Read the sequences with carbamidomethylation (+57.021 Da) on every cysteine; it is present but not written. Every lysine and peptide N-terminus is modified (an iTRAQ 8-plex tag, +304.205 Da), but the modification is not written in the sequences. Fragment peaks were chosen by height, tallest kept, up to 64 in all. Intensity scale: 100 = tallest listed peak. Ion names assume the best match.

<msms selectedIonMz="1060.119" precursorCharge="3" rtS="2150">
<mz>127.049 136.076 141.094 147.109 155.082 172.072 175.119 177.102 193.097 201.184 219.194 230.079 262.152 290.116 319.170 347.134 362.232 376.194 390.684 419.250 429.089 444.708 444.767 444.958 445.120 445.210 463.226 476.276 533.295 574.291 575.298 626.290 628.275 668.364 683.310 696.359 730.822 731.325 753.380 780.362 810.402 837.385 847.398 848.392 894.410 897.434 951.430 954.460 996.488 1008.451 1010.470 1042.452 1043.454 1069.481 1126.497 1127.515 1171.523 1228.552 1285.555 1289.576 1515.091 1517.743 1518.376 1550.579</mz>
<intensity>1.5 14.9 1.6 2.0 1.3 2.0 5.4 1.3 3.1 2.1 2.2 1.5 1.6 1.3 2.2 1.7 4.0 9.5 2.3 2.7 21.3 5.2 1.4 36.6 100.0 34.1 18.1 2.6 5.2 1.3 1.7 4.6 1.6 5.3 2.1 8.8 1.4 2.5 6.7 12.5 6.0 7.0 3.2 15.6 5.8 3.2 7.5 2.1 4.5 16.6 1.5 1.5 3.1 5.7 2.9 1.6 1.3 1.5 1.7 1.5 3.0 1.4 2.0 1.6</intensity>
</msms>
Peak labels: y1 = 175.12, y2 = 262.15, y3 = 319.17, y4 = 376.19, y5 = 463.23, y6 = 626.29, y7 = 683.31, y8 = 780.36, y8^2+ = 390.68, y9 = 837.39, y10 = 894.41, y11 = 951.43, y12 = 1008.45, y13 = 1171.52, y14 = 1228.55, y15 = 1285.56, b1 = 362.23, b2 = 419.25, b3 = 476.28, b4 = 533.30, b5 = 696.36, b6 = 753.38, b7 = 810.40, b8 = 897.43, b9 = 954.46, b10 = 1069.48, b11 = 1126.50, b12 = 1289.58, y5-H2O = 445.21, a5 = 668.36, int. GP = 155.08, int. NG = 172.07, int. ND = 230.08, Y immonium = 136.08, b11 M+1 = 1127.52
Proposed sequence: GGGGYGGSGDGYNGFGNDGGYGGGGPGYSGGSR, probability 0.99
Modifications: only the fixed ones
Molecular formula: C126[13C]7H184N41[15N]O50
Monoisotopic mass: 3177.3352 Da
Intensity explained: 48%
Cleavages seen: 27 of 32
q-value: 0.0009

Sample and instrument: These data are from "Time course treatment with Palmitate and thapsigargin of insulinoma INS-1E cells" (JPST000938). This sample is of Rattus rattus origin. Experimental condition: material: INS-1E insulinoma cells; strain: INS-1E. Enzymatic digestion was performed using trypsin. Fragmentation: HCD; instrument: LTQ Orbitrap Velos.